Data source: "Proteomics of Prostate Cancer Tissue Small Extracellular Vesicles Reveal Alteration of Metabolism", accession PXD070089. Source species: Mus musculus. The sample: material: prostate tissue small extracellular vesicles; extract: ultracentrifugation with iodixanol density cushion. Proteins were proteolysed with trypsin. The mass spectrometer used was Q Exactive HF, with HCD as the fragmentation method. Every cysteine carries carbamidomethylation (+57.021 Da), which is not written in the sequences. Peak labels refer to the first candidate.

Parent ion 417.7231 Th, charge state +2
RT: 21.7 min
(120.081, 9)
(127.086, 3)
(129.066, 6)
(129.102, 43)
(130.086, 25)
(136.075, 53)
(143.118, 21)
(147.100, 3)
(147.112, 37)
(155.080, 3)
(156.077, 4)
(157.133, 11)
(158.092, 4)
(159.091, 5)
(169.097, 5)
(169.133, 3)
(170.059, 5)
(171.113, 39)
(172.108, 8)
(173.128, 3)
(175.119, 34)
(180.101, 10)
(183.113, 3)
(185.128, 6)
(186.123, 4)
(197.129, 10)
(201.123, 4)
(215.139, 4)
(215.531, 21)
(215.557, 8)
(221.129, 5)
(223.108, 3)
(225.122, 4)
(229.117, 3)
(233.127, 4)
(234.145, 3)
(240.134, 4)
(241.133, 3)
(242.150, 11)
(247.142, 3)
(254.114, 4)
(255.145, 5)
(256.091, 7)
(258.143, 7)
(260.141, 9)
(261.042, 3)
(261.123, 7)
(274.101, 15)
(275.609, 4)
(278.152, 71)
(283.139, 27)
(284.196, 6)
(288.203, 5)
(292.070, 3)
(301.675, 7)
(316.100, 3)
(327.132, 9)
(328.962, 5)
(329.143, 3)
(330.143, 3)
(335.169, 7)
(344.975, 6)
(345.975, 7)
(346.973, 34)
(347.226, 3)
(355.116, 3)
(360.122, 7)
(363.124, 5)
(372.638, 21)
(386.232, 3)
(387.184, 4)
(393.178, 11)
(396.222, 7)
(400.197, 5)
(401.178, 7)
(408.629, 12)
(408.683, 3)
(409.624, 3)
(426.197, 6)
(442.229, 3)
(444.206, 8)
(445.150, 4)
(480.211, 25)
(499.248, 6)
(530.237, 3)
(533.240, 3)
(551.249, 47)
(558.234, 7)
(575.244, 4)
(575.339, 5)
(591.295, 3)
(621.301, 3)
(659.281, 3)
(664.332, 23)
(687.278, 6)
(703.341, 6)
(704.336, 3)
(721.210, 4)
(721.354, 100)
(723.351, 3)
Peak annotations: 147.112 y1; 278.152 y2; 393.178 y3; 480.211 y4; 551.249 y5; 664.332 y6; 721.354 y7; 171.113 b2; 284.196 b3; 129.102 y1-18; 130.086 y1-17; 260.141 y2-18; 261.123 y2-17; 533.240 y5-18; 703.341 y7-18; 143.118 a2; 242.150 internal-GLA; 256.091 internal-ASD-18; 274.101 internal-ASD; 387.184 internal-LASD
ID: IGLASDMK, almost certain, 99%
Modified residues: none
Calculated monoisotopic mass: 833.4317 Da
Precursor mass error: -0.1 ppm
Explained intensity: 48%
Bond coverage: 7 of 7
From protein: TRPM8 channel-associated factor 3 (Tcaf3, Q6QR59)
Organism: Mus musculus
Residues the ladder does not order: none